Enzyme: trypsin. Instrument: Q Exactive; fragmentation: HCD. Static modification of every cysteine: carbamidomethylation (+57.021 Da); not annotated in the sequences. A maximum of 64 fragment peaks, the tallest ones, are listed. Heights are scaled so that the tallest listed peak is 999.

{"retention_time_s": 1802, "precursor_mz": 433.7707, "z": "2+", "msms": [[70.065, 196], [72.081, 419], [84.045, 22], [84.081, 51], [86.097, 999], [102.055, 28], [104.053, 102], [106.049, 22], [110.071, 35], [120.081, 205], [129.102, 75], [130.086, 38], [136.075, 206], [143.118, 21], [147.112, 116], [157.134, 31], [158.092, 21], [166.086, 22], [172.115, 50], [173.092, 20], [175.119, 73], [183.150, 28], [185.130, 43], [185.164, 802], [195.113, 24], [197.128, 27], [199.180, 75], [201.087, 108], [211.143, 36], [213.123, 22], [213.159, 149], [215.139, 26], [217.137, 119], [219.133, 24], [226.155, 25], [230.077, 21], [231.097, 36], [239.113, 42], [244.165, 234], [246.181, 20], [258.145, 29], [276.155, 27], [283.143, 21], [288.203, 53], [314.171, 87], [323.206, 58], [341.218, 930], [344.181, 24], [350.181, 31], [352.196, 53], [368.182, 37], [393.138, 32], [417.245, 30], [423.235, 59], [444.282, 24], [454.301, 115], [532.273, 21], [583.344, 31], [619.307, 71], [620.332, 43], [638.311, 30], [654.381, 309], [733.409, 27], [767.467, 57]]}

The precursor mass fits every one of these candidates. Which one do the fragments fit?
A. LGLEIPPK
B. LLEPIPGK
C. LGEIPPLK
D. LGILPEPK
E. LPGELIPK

A, i.e. LGLEIPPK. Count of matched b and y ions: 5 for A, 1 for B, 2 for C, 3 for D and 3 for E.

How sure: confident
Peak assignments: y1 = 147.112, y2 = 244.165, y3 = 341.218, y4 = 454.301, y5 = 583.344, y1-H2O = 129.102, y1-NH3 = 130.086, y2-H2O = 226.155, y3-H2O = 323.206, a2 = 143.118, imm(P) = 70.065, imm(E-H2O) = 84.045, imm(K-NH3) = 84.081, imm(L/I) = 86.097, imm(E) = 102.055
Probably co-isolated: THLAPYSDELR, 3+, precursor 434.55. Ions: y1 = 175.119, b2 = 239.113, y2 = 288.203, b3 = 352.196, y3 = 417.245, b4 = 423.235, y4 = 532.273, y5 = 619.307